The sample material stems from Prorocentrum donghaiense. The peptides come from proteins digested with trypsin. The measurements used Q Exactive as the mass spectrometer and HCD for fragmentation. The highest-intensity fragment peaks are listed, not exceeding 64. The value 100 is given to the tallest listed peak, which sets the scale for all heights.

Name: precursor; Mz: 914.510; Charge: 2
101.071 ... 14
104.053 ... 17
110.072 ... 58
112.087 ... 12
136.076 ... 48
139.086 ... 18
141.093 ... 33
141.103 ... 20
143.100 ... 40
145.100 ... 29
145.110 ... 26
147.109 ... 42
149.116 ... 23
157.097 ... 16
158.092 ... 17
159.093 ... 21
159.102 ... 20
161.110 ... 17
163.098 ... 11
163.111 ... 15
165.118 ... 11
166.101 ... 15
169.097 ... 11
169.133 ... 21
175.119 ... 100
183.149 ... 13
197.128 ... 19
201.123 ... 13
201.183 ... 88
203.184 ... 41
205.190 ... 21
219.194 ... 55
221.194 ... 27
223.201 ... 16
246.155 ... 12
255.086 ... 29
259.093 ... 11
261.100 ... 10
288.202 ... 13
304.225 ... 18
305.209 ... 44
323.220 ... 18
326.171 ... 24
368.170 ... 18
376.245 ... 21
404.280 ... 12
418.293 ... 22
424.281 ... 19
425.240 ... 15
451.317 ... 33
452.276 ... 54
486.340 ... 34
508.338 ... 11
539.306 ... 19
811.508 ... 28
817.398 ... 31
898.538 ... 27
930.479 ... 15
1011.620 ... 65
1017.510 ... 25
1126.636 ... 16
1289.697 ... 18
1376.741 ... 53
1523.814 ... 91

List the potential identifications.
(+304.21)-FSYDLSPVEVVIR (confidence 0.99)

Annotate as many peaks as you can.
y1 = 175.119, y9 = 1011.620, b1 = 452.276, y12 = 1376.741, imm(Y) = 136.076, tag ion = 305.209, y4 = 486.340, b4 = 817.398, y7 = 811.508, y8 = 898.538, b6 = 1017.510, internal-PVE = 326.171, a1 = 424.281, b2 = 539.306, y11 = 1289.697, y1-NH3 = 158.092, y10 = 1126.636, internal-PVEV = 425.240, b5 = 930.479, y2 = 288.202, imm(R-NH3) = 112.087

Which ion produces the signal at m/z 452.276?
The ion observed at m/z 452.276 is b1. It represents the first residue (F), charge 1+.